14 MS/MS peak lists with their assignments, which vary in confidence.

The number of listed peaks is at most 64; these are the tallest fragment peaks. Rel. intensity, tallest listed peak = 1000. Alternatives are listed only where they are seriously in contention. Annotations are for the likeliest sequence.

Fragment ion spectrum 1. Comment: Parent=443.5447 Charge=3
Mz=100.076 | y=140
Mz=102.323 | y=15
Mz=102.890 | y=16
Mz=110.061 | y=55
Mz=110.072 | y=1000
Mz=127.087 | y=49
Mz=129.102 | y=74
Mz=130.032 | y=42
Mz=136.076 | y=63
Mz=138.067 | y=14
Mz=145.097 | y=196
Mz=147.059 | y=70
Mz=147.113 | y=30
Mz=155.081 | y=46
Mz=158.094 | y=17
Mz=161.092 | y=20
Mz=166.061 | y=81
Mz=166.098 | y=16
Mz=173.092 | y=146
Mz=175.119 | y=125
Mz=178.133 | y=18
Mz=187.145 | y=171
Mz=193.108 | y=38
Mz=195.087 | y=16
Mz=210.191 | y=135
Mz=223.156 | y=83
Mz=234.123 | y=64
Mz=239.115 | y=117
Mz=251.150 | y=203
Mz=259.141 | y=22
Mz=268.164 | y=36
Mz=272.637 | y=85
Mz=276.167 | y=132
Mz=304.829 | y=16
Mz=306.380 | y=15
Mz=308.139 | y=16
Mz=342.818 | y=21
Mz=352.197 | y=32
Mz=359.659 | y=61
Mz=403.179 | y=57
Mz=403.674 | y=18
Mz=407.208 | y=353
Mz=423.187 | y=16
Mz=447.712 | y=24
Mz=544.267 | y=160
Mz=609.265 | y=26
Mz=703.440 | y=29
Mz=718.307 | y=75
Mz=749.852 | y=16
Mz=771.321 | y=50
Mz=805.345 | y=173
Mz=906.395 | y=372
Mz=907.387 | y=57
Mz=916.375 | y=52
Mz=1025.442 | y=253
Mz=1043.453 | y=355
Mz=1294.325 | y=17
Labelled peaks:
y1: 175.119
y2: 276.167
y3: 407.208
y4: 544.267
y4++: 272.637
y5: 718.307
y5++: 359.659
y6: 805.345
y6++: 403.179
y7: 906.395
y8: 1043.453
b2: 173.092
y1-NH3: 158.094
y2-NH3: 259.141
y8-H2O: 1025.442
b2-H2O: 155.081
b3-H2O: 268.164
a2: 145.097
LH-CO internal: 223.156
HT internal: 239.115
LH internal: 251.150
TLH internal: 352.197
immonium H: 110.072
Best candidate: ATLHTSC[+71.0371]HMTR
Probability: 90%

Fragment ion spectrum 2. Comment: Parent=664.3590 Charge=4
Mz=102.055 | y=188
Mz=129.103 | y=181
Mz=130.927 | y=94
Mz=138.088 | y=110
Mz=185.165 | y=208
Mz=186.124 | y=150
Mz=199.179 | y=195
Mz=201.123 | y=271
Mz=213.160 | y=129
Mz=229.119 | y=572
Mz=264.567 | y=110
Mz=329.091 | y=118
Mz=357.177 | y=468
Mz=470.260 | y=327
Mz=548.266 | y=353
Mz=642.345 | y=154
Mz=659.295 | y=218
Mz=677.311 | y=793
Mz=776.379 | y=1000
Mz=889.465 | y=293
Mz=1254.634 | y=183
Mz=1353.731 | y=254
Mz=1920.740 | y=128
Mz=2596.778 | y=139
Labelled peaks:
y5: 548.266
y6: 677.311
y7: 776.379
y8: 889.465
b2: 229.119
b3: 357.177
b4: 470.260
b12: 1353.731
y1-H2O: 129.103
y6-H2O: 659.295
y12-H2O++: 642.345
a2: 201.123
IV-CO internal: 185.165
GK internal: 186.124
IV internal: 213.160
immonium E: 102.055
Best candidate: LDQILEGKLDEVVEALIVEDQASK
Probability: 90%

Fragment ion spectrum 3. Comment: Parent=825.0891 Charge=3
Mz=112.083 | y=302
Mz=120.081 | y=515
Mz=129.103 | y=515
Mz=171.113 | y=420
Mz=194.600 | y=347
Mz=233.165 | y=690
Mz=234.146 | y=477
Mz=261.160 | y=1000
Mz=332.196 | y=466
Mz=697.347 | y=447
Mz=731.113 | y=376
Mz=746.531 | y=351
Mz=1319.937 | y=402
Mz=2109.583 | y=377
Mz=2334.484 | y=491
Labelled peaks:
y2: 234.146
y6: 697.347
b2: 261.160
b3: 332.196
y1-H2O: 129.103
a2: 233.165
LG internal: 171.113
immonium F: 120.081
Best candidate: IFATPETLTGSLGVIM(+15.99)ESVNYSK
Probability: 60%

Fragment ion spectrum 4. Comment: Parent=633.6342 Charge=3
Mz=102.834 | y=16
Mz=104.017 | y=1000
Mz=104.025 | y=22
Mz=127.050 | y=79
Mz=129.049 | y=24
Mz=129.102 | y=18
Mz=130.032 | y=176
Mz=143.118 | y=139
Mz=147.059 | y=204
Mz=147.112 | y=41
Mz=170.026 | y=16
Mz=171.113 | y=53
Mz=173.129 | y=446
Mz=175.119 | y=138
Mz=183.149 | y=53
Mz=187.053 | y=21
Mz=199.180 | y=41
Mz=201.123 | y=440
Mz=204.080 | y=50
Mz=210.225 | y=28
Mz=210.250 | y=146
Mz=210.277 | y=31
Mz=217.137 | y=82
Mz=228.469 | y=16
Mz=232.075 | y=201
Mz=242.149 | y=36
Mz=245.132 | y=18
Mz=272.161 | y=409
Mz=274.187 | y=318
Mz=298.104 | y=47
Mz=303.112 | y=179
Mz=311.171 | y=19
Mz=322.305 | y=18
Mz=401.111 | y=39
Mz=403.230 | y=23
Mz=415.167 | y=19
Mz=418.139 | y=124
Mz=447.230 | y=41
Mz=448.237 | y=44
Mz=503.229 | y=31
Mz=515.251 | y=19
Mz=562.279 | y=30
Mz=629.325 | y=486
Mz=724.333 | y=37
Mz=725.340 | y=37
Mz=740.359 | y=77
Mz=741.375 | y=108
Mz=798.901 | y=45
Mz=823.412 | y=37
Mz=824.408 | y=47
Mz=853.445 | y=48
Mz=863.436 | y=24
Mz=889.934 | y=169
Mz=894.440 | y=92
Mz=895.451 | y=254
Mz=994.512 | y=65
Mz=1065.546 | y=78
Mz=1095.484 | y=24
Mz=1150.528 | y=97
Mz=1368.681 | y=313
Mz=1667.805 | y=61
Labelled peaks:
y1: 175.119
y2: 274.187
y3: 403.230
y5: 629.325
y8++: 515.251
y11: 1368.681
y13++: 798.901
b2: 232.075
b3: 303.112
b4: 418.139
a1: 147.059
a2: 204.080
PIEERD internal: 740.359
Best candidate: C[+71.0371]GADIPIEERDPEEVR
Probability: 90%

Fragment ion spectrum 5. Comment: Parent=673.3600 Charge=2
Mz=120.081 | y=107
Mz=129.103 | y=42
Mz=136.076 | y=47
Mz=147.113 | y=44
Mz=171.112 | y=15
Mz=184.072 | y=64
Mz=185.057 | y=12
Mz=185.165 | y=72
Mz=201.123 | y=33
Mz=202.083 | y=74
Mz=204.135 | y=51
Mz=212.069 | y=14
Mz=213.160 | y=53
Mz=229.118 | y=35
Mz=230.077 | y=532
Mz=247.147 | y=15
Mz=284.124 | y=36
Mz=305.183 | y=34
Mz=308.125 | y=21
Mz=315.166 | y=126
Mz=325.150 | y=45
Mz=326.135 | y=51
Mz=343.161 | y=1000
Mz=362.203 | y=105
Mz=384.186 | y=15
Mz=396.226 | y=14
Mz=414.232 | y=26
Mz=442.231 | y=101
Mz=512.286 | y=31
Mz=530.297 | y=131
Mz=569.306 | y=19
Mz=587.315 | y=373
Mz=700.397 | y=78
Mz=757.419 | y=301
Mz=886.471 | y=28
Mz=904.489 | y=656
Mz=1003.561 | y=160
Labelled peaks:
y1: 147.113
y2: 204.135
y3: 305.183
y4: 362.203
y6: 530.297
y7: 587.315
y8: 700.397
y9: 757.419
y10: 904.489
y11: 1003.561
b2: 230.077
b3: 343.161
b4: 442.231
y1-H2O: 129.103
y6-H2O: 512.286
y7-H2O: 569.306
y10-H2O: 886.471
b2-H2O: 212.069
b3-H2O: 325.150
b3-NH3: 326.135
a2: 202.083
a3: 315.166
a4: 414.232
GI internal: 171.112
LV-CO internal: 185.165
DL-CO internal: 201.123
LV internal: 213.160
DL internal: 229.118
PAGTG internal: 384.186
immonium F: 120.081
Best candidate: NDLVFGIGPAGTGK
Probability: 99%

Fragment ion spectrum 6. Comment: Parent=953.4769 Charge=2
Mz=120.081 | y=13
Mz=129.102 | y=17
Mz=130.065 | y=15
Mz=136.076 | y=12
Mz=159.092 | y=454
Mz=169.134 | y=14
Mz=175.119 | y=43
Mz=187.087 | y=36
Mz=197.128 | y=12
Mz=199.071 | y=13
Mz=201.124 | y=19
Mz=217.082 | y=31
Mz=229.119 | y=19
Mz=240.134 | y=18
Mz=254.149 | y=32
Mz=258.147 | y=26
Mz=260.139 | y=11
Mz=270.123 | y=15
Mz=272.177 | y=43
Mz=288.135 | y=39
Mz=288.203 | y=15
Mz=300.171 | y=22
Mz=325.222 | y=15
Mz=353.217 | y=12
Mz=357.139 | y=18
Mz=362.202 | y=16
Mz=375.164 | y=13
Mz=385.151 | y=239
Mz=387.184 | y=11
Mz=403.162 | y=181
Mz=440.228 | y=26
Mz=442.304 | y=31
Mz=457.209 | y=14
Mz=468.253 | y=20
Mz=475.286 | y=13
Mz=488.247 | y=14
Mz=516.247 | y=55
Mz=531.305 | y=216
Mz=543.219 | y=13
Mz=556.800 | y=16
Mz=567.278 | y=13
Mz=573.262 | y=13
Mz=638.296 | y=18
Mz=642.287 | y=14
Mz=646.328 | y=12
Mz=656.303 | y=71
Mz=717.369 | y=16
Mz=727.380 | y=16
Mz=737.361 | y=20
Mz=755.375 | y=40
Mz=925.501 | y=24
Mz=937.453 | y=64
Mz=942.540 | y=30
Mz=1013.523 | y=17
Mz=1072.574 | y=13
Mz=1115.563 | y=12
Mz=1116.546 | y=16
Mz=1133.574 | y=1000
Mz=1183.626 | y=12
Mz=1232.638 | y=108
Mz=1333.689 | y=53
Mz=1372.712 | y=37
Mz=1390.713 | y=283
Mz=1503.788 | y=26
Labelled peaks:
y1: 175.119
y2: 288.203
y4: 531.305
y5: 646.328
y6: 717.369
y8: 937.453
y10: 1133.574
y11: 1232.638
y12: 1333.689
y13: 1390.713
y14: 1503.788
b2: 217.082
b3: 403.162
b4: 516.247
b5: 573.262
y10-H2O: 1115.563
y10-NH3: 1116.546
y13-H2O: 1372.712
b2-H2O: 199.071
b3-H2O: 385.151
b6-H2O: 656.303
b7-H2O: 755.375
a3: 375.164
a4: 488.247
VP-CO internal: 169.134
VP internal: 197.128
TV internal: 201.124
GTV-H2O internal: 240.134
PVG internal: 254.149
GTV internal: 258.147
TW-CO internal: 260.139
TW-H2O internal: 270.123
WI-CO internal: 272.177
TW internal: 288.135
WI internal: 300.171
VPVG internal: 353.217
immonium Y: 136.076
immonium W: 159.092
Best candidate: DTWIGTVPVGYADGWLR
Probability: 99%

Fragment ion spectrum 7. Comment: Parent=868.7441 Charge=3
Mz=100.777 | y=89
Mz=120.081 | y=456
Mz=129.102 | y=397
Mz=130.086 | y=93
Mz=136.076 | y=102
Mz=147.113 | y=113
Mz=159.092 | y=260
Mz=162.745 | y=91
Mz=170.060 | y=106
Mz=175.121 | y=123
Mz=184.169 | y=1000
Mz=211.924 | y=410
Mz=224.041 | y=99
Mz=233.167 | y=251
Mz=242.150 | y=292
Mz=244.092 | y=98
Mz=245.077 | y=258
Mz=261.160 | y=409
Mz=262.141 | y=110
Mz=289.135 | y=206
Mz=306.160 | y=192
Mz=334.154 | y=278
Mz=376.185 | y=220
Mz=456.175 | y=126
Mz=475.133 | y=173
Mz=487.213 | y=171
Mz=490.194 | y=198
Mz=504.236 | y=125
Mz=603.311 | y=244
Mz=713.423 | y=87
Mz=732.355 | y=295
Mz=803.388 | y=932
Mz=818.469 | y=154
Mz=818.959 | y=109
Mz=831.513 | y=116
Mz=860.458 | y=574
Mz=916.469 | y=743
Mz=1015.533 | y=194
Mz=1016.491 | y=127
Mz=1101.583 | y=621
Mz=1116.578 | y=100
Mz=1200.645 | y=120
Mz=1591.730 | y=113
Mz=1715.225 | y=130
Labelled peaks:
y1: 147.113
y2: 262.141
y3: 376.185
y4: 504.236
y5: 603.311
y6: 732.355
y7: 803.388
y8: 916.469
y9: 1015.533
b2: 334.154
b8: 1016.491
y1-H2O: 129.102
y1-NH3: 130.086
y4-NH3: 487.213
a2: 306.160
DE internal: 245.077
PNDE internal: 456.175
DEDD internal: 475.133
immonium F: 120.081
immonium W: 159.092
Best candidate: WFVKPNDEVDEDDVLAEVQNDK
Probability: 99%

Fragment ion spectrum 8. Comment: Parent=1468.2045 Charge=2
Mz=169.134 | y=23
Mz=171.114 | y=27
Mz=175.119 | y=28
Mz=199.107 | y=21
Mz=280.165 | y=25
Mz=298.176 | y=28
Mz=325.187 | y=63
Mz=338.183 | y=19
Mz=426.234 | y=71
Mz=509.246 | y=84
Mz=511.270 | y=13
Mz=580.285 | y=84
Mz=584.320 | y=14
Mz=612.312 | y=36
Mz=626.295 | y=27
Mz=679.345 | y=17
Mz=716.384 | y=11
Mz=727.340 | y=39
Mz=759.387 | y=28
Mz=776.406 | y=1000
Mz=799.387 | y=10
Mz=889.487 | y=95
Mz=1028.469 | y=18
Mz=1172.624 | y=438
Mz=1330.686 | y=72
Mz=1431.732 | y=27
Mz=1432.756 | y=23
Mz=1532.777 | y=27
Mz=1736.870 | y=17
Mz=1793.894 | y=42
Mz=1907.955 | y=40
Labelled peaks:
y1: 175.119
y2: 338.183
y4: 509.246
y5: 580.285
y6: 679.345
y7: 776.406
y8: 889.487
y10: 1172.624
y12: 1330.686
y13: 1431.732
y14: 1532.777
y16: 1736.870
y17: 1793.894
y18: 1907.955
b2: 199.107
b3: 298.176
b4: 426.234
b5: 612.312
b6: 727.340
b9: 1028.469
y7-NH3: 759.387
b3-H2O: 280.165
a2: 171.114
a5: 584.320
PVQ internal: 325.187
PVQWD internal: 626.295
Best candidate: TPVQWDATENGGFTTGTPWIPVAGNYR
Probability: 99%

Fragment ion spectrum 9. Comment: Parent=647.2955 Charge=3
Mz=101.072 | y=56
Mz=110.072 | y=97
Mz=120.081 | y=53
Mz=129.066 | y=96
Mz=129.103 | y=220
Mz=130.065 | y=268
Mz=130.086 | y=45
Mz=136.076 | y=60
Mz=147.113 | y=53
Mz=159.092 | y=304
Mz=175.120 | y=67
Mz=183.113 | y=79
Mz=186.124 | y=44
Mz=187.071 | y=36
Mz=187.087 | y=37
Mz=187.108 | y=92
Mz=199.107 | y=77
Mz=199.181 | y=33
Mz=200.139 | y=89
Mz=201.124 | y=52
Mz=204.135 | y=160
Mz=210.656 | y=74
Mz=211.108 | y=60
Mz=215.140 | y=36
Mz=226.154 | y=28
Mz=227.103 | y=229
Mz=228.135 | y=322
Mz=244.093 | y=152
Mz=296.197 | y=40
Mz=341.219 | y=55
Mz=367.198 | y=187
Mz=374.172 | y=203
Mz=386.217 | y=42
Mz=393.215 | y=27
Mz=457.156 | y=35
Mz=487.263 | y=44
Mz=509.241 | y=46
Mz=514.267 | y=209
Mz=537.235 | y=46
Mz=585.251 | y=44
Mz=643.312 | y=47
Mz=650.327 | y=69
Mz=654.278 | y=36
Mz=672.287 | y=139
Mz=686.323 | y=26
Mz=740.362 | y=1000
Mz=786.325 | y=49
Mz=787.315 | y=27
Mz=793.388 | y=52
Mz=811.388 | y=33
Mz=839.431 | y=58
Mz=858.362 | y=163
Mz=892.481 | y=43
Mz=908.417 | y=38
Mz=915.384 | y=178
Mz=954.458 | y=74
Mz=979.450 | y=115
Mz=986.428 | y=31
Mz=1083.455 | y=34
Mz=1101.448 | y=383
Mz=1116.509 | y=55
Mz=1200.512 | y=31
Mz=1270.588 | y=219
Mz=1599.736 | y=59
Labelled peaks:
y1: 147.113
y2: 204.135
y3: 367.198
y4: 514.267
y5: 643.312
y6: 740.362
y7: 839.431
y8: 954.458
b2: 226.154
b5: 585.251
b6: 672.287
b7: 858.362
b8: 915.384
b9: 986.428
b10: 1101.448
b11: 1200.512
y1-H2O: 129.103
y1-NH3: 130.086
y2-H2O: 186.124
y2-NH3: 187.108
b4-NH3++: 227.103
b6-H2O: 654.278
GA-CO internal: 101.072
GA internal: 129.066
AD internal: 187.071
GAD internal: 244.093
PEF internal: 374.172
PEDD internal: 457.156
PEFY internal: 537.235
immonium F: 120.081
immonium Y: 136.076
immonium W: 159.092
Best candidate: KPEDDSWGADVPEFYGK
Probability: 99%

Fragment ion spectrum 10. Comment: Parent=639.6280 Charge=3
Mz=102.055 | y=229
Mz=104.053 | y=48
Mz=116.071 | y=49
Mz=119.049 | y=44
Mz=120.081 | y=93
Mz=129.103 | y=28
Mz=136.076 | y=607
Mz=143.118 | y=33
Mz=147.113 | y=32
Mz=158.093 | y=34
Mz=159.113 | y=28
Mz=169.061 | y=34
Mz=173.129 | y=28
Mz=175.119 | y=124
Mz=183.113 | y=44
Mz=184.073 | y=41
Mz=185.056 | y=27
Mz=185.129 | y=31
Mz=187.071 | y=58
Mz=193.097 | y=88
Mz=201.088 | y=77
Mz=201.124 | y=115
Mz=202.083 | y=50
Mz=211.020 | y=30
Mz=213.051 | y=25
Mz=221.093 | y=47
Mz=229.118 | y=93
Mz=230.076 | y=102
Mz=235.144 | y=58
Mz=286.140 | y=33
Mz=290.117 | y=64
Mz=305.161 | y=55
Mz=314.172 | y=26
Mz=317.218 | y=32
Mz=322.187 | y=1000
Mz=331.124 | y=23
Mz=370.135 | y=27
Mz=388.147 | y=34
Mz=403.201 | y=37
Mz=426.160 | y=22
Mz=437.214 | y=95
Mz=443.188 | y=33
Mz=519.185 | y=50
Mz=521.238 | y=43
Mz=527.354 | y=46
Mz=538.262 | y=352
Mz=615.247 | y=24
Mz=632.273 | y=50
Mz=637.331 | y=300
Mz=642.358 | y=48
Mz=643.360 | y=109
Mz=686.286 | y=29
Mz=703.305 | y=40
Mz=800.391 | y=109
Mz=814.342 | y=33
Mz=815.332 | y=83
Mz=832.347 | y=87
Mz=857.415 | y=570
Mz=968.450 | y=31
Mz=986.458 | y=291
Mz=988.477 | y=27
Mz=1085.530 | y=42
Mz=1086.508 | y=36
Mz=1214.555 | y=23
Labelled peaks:
y1: 175.119
y2: 322.187
y3: 437.214
y4: 538.262
y5: 637.331
y6: 800.391
y7: 857.415
y8: 986.458
y9: 1085.530
y10: 1214.555
b2: 230.076
b3: 331.124
b4: 388.147
b5: 519.185
b6: 632.273
b7: 703.305
b8: 832.347
y1-NH3: 158.093
y2-NH3: 305.161
y4-NH3: 521.238
y8-H2O: 968.450
b2-NH3: 213.051
b4-H2O: 370.135
b6-NH3: 615.247
b7-NH3: 686.286
b8-H2O: 814.342
b8-NH3: 815.332
a2: 202.083
EG-H2O internal: 169.061
VT-CO internal: 173.129
VT-H2O internal: 183.113
LA internal: 185.129
EG internal: 187.071
GY-CO internal: 193.097
AE internal: 201.088
VT internal: 201.124
GY internal: 221.093
EV internal: 229.118
VEG internal: 286.140
TGM internal: 290.117
LAE internal: 314.172
TGML internal: 403.201
immonium E: 102.055
immonium M: 104.053
immonium F: 120.081
immonium Y: 136.076
Best candidate: NDTGMLAEVEGYVTDFR
Probability: 99%

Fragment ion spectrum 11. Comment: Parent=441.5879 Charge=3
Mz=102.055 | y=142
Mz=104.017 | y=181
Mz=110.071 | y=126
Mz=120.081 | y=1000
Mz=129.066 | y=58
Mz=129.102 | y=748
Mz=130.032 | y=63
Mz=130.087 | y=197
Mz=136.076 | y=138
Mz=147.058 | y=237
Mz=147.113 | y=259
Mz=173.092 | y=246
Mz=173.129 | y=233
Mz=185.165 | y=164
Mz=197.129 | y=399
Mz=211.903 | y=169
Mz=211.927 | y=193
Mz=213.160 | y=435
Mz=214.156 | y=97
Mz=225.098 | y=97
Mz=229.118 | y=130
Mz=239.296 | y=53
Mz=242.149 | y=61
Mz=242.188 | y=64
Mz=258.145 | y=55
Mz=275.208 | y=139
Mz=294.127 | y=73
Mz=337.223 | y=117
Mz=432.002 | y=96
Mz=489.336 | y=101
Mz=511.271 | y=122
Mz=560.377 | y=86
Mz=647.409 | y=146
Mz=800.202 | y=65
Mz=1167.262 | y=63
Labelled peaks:
y1: 147.113
y2: 275.208
y4: 489.336
y5: 560.377
y6: 647.409
b2: 242.149
y1-H2O: 129.102
y1-NH3: 130.087
b3-H2O: 337.223
b4-H2O: 511.271
a2: 214.156
immonium F: 120.081
Best candidate: QLLC[+71.0371]FSATLKK
Probability: 90%

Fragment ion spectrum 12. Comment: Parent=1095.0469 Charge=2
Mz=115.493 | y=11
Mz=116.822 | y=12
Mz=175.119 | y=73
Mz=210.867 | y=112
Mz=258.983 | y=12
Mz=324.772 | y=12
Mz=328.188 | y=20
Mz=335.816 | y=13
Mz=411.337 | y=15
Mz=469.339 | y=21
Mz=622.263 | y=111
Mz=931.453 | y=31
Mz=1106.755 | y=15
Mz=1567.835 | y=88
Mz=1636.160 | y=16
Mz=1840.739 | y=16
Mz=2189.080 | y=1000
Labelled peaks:
y1: 175.119
y5: 622.263
y16++: 931.453
b3: 328.188
b14: 1567.835
parent: 2189.080
Best candidate: LVDVAQDVIIRETDC[+71.0371]GTDR
Probability: 60%

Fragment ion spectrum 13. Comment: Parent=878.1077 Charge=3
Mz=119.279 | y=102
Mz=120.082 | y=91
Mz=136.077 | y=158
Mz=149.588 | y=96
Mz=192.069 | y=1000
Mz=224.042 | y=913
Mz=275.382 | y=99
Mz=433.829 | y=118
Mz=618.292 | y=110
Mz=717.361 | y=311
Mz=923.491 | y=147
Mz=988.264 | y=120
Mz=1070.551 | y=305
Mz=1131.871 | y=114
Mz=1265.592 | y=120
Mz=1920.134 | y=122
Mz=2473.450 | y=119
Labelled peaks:
y8: 923.491
y9: 1070.551
b6: 618.292
b7: 717.361
b13: 1265.592
immonium F: 120.082
immonium Y: 136.077
Best candidate: RFGADAVLM(+15.99)SGSGPTVFGLVQYESK
Probability: 60%

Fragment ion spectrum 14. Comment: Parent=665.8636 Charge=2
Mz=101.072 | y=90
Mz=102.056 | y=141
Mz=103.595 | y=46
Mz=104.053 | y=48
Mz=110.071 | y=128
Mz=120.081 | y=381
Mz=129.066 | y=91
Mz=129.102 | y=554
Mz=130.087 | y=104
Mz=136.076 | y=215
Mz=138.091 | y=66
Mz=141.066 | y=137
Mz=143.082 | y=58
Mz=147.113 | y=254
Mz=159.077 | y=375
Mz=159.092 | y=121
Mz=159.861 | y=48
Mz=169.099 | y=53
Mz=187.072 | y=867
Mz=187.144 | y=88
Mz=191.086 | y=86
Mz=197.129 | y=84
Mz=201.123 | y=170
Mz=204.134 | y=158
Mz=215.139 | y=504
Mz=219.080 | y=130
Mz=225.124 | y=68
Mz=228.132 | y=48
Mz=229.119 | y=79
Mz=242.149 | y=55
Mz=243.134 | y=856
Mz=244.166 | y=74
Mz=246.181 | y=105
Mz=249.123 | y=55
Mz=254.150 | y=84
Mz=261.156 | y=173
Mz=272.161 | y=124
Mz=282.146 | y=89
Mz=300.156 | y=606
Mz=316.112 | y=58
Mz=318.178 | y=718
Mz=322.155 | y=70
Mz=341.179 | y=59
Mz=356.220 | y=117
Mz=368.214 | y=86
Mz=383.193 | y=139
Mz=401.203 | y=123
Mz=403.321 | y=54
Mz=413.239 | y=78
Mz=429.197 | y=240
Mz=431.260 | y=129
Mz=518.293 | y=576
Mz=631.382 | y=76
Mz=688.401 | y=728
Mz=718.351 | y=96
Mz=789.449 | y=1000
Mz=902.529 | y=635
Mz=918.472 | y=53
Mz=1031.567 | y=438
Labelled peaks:
y1: 147.113
y2: 204.134
y3: 261.156
y4: 318.178
y5: 431.260
y6: 518.293
y7: 631.382
y8: 688.401
y9: 789.449
y10: 902.529
y11: 1031.567
b2: 187.072
b3: 300.156
b4: 429.197
y1-H2O: 129.102
y1-NH3: 130.087
b3-H2O: 282.146
a2: 159.077
a3: 272.161
a4: 401.203
LT-CO internal: 187.144
LT-H2O internal: 197.129
IS internal: 201.123
LT internal: 215.139
EL-H2O internal: 225.124
EL internal: 243.134
LEL internal: 356.220
immonium E: 102.056
Best candidate: GELELTGISIGGGK
Probability: 99%

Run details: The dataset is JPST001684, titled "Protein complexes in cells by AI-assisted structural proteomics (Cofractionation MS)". The sample was prepared from Bacillus subtilis subsp. subtilis str. 168. Digest: trypsin. Instrument used: Q Exactive.